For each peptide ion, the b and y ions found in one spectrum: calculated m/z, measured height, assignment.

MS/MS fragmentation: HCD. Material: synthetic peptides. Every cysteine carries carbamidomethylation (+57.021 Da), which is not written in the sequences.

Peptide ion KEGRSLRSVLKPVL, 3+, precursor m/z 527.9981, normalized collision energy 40
132.102	7	y1+
231.170	2	y2+
328.223	5	y3+
414.246	3	b7++
457.762	2	b8++
471.267	2	b4+
507.296	6	b9++
563.838	20	b10++
627.886	100	b11++
662.925	1	y12++
676.412	2	b12++
725.946	3	b13++
727.446	2	y13++

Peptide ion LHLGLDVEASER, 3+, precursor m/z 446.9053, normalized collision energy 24
175.119	7	y1+
196.100	2	y3++
231.619	6	y4++
251.150	8	b2+
296.140	3	y5++
304.162	7	y2+
325.187	8	b6++
345.674	6	y6++
364.234	5	b3+
374.721	10	b7++
391.194	45	y3+
421.256	3	b4+
439.243	8	b8++
462.231	100	y4+
474.761	1	b9++
534.340	9	b5+
591.273	62	y5+
649.367	80	b6+
690.342	3	y6+
748.435	37	b7+
877.478	9	b8+

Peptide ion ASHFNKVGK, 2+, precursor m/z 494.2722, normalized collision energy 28
147.113	43	y1+
159.076	13	b2+
204.134	30	y2+
296.135	22	b3+
303.203	7	y3+
392.709	4	b7++
415.238	100	y7++
421.219	9	b8++
443.204	8	b4+
458.754	40	y8++
545.341	15	y5+
557.247	7	b5+
685.342	9	b6+
692.409	45	y6+
784.410	16	b7+
829.468	11	y7+
841.432	9	b8+

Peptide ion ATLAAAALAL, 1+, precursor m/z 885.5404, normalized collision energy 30
132.102	15	y1+
286.176	13	b3+
357.213	37	b4+
428.250	56	b5+
499.287	94	b6+
570.325	100	b7+
683.409	31	b8+

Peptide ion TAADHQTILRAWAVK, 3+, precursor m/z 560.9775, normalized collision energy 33
147.113	69	y1+
173.092	78	b2+
244.129	9	b3+
246.181	20	y2+
317.218	10	y3+
359.156	7	b4+
422.264	1	y7++
478.806	2	y8++
496.215	9	b5+
503.298	4	y4+
529.329	10	y9++
554.299	12	b10++
574.335	5	y5+
589.817	25	b11++
593.359	26	y10++
624.274	7	b6+
661.888	70	y11++
682.857	35	b12++
718.376	99	b13++
719.402	44	y12++
725.321	4	b7+
730.436	7	y6+
754.920	100	y13++
767.910	18	b14++
790.439	21	y14++
838.405	2	b8+
843.520	8	y7+
951.489	2	b9+
956.604	7	y8+
1057.652	21	y9+
1178.628	2	b11+
1185.710	10	y10+
1364.707	2	b12+
1435.744	3	b13+

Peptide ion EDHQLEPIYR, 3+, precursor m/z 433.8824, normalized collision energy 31
175.119	17	y1+
274.663	24	y4++
338.182	33	y2+
339.184	5	y5++
382.136	9	b3+
451.266	26	y3+
510.194	22	b4+
548.319	100	y4+
623.278	16	b5+
677.362	2	y5+
752.321	5	b6+

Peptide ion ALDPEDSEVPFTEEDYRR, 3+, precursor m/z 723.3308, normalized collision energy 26
175.119	1	y1+
185.128	22	b2+
247.645	1	y3++
300.155	20	b3+
494.283	2	y3+
606.786	16	y9++
656.320	9	y10++
720.841	7	y11++
764.357	25	y12++
821.871	34	y13++
886.392	20	y14++
934.919	100	y15++
992.432	39	y16++
997.437	1	b17++
1212.564	1	y9+